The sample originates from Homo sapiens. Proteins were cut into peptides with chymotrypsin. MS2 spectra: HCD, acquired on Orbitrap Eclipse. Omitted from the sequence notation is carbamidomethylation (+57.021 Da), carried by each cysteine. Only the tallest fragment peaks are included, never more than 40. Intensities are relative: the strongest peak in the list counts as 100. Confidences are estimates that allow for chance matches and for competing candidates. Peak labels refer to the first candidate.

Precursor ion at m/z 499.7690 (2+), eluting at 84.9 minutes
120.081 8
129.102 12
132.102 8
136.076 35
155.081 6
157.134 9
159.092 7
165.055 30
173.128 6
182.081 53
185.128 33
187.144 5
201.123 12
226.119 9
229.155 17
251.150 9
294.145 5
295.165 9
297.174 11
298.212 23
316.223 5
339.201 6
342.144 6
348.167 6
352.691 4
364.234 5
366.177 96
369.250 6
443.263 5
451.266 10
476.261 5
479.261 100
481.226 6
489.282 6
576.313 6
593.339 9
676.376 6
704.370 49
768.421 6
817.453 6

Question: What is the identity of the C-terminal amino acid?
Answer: Tyrosine, i.e. Y.

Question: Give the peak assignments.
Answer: 182.081 [y1] | 295.165 [y2] | 366.177 [b3] | 479.261 [b4] | 576.313 [b5] | 704.370 [b6] | 352.691 [b6++] | 817.453 [b7] | 348.167 [b3-H2O] | 201.123 [a2] | 451.266 [a4] | 676.376 [a6] | 226.119 [PQ internal] | 251.150 [IH internal] | 339.201 [IPQ internal] | 364.234 [IHI internal] | 476.261 [HIPQ internal] | 136.076 [Imm-Y]

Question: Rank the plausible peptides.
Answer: DIHIPQIY, 0.99

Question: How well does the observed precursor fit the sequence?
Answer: The calculated m/z comes out at 499.7689, for an error of +0.2 ppm.

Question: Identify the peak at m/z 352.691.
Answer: The peak at m/z 352.691 is the ion b6++, which here means the first 6 residues (DIHIPQ), charge 2+.